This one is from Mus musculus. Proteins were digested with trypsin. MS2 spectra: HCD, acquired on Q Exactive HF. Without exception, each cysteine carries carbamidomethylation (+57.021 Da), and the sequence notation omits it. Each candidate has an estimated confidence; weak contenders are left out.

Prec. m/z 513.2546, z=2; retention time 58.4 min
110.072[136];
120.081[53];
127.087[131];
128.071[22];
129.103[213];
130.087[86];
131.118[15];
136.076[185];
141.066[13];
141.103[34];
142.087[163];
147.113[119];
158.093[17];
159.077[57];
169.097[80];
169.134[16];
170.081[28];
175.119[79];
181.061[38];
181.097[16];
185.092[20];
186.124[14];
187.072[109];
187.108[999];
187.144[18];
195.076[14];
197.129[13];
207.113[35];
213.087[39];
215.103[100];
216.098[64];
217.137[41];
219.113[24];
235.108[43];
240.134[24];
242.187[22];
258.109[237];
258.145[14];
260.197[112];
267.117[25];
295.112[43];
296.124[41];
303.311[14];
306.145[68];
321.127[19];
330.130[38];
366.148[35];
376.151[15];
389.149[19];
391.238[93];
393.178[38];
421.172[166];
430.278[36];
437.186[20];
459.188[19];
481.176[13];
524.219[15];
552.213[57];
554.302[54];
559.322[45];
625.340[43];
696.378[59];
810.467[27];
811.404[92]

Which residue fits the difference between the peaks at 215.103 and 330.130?
The gap comes to 115.027. The residue that fits is aspartate (D), residue mass 115.027.

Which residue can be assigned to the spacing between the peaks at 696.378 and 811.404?
The match is aspartate (D): gap 115.026, residue mass 115.027.

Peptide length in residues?
9 residues in total.

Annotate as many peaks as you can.
- y(1)+, 147.113
- y(2)+, 260.197
- y(3)+, 391.238
- y(4)+, 554.302
- y(5)+, 625.340
- y(6)+, 696.378
- y(7)+, 811.404
- b(2)+, 215.103
- b(3)+, 330.130
- y(1)-H2O+, 129.103
- y(1)-NH3+, 130.087
- y(2)-H2O+, 242.187
- a(2)+, 187.108
- internal DA-CO, 159.077
- internal DA, 187.072
- internal AY-CO, 207.113
- internal AY, 235.108
- internal DAA, 258.109
- internal YM-CO, 267.117
- internal YM, 295.112
- internal AAY, 306.145
- internal AYM, 366.148
- internal DAAY, 421.172
- internal AAYM, 437.186
- imm Y, 136.076

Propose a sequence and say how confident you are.
DVDAAYMIK, 99%

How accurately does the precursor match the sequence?
The error is +4.6 ppm relative to the theoretical m/z of 513.2522.